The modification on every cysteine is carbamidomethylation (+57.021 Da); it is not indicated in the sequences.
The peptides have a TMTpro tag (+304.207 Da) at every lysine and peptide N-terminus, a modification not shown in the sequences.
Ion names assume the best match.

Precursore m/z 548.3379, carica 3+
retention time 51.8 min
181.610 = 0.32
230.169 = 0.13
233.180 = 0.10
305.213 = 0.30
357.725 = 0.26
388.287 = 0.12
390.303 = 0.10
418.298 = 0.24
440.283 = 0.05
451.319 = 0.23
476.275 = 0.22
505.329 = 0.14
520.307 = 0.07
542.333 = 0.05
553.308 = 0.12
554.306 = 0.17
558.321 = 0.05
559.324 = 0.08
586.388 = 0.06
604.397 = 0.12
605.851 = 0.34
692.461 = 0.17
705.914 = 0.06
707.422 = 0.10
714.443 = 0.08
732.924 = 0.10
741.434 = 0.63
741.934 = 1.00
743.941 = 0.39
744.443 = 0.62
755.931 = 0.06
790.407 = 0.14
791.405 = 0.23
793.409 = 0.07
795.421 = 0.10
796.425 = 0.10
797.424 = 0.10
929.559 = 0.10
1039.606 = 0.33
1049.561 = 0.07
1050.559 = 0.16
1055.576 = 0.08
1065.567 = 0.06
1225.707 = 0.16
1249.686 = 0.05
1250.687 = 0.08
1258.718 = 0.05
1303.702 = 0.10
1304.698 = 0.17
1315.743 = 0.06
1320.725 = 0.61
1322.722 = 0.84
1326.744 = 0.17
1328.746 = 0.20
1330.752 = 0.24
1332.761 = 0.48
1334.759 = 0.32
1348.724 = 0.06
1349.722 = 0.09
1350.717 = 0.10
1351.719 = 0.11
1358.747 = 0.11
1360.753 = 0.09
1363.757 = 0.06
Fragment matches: none
First choice: not identified
Observed mass: 1641.992 Da

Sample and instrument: The sample was sourced from Homo sapiens. Sample details: material: Merkel cell carcinoma cells. Cleaved with trypsin. Instrument = Orbitrap Eclipse; fragmentation = HCD.